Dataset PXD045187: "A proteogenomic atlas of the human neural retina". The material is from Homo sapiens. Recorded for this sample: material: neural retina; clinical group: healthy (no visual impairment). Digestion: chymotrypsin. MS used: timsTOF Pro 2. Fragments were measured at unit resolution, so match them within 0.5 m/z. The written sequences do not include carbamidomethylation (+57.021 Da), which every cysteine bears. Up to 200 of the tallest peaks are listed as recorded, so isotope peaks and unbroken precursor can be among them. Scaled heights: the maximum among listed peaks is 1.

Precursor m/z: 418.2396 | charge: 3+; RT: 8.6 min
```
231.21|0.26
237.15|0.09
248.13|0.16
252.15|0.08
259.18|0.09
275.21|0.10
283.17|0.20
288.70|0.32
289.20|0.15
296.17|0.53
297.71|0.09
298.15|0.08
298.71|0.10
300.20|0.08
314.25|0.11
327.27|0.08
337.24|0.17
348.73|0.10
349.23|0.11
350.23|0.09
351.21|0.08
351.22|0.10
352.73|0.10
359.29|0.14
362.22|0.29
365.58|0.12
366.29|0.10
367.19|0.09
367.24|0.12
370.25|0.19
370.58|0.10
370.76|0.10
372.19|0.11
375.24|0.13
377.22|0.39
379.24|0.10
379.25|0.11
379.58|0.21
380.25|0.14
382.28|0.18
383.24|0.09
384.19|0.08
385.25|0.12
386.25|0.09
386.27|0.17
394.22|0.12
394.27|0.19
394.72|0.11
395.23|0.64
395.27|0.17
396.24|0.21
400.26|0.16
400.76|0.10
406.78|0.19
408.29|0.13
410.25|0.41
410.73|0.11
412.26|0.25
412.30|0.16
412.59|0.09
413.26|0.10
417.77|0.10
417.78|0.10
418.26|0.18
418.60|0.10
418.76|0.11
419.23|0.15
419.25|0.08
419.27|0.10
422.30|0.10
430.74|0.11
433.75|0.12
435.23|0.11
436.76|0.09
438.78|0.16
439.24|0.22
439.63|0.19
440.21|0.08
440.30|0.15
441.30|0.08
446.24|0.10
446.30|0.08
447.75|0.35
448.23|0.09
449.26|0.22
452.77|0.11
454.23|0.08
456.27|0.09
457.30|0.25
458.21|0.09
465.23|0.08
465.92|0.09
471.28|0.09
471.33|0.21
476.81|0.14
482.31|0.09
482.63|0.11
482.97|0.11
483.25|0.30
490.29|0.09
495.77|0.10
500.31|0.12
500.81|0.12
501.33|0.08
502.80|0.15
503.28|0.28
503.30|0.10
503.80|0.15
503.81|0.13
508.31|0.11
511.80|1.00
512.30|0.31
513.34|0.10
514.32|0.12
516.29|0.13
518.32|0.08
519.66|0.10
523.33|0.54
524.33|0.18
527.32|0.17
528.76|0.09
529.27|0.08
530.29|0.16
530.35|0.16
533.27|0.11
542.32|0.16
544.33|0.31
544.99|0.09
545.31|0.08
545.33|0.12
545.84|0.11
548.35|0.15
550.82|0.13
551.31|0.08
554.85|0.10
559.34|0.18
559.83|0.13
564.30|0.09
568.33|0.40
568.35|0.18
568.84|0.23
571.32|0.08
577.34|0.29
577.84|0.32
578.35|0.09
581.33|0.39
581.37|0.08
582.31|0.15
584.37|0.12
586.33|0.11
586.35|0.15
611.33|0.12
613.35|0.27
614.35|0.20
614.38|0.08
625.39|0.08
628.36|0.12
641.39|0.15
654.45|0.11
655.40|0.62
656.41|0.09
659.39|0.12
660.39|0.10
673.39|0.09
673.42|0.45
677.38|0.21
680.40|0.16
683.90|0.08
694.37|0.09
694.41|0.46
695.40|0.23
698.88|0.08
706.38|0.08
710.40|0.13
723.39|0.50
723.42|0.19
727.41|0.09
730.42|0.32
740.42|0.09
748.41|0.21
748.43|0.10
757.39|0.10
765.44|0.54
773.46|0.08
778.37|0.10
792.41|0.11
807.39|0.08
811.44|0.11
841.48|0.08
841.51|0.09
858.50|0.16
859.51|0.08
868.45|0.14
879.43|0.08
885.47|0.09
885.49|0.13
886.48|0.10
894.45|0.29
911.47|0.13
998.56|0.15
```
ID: HGTVKAENGKLV (firm, 99%)
Molecular formula: C54H93N17O17; Calculated monoisotopic mass: 1251.6935 Da; Intensity explained: 21%; Bonds covered: 8 of 11; Protein match: Glyceraldehyde-3-phosphate dehydrogenase (GAPDH, P04406); Termini: one end was not made by the enzyme
Fragment assignments: y2 = 231.21, b6-H2O²⁺ = 288.70, b3 = 296.17, y3 = 359.29, b4-H2O = 377.22, b4 = 395.23, b8-H2O²⁺ = 410.25, b9²⁺ = 447.75, b10²⁺ = 511.80, b5 = 523.33, b5 M+1 = 524.33, y5 = 530.35, b11²⁺ = 568.33, y6 = 659.39, b7-NH3 = 706.38, b7 = 723.39, y7 = 730.42, y8 = 858.50, y8 M+1 = 859.51, b9 = 894.45